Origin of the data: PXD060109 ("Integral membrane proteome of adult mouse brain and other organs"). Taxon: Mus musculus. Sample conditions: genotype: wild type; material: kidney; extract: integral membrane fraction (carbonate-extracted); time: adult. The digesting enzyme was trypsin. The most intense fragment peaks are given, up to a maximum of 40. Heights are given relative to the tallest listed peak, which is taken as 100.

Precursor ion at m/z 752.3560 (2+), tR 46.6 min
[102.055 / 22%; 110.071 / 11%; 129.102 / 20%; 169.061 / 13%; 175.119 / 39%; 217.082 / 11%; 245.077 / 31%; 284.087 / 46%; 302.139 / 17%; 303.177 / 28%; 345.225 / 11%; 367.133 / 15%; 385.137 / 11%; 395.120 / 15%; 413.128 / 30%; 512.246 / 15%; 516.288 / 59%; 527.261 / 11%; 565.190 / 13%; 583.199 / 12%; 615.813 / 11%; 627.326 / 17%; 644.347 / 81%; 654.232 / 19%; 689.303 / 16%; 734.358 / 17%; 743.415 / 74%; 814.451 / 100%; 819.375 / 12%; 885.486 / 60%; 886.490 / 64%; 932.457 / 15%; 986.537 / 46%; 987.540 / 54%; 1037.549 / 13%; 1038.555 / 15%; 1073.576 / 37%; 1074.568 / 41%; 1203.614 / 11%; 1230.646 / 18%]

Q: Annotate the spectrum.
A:
| m/z | ion |
|---|---|
| 175.119 | y1 |
| 345.225 | y3 |
| 516.288 | y5 |
| 644.347 | y6 |
| 743.415 | y7 |
| 814.451 | y8 |
| 885.486 | y9 |
| 986.537 | y10 |
| 1073.576 | y11 |
| 627.326 | y6-NH3 |
| 169.061 | b2-H2O |
| 284.087 | b3-H2O |
| 413.128 | b4-H2O |
| 102.055 | a1 |
| 217.082 | int ES |
| 245.077 | int DE |
| 886.490 | y9 isotope |
| 987.540 | y10 isotope |

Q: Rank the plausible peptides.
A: EGDESTAAVQGNGLR
P(correct): 99%

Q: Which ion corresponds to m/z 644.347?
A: The ion y6 gives the peak at m/z 644.347; it corresponds to the last 6 residues (QGNGLR), charge 1+.

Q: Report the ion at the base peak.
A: Peak at m/z 814.451, assigned y8: the last 8 residues (AVQGNGLR), charge 1+.

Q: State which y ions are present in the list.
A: y1, y3, y5, y6, y7, y8, y9, y10 and y11.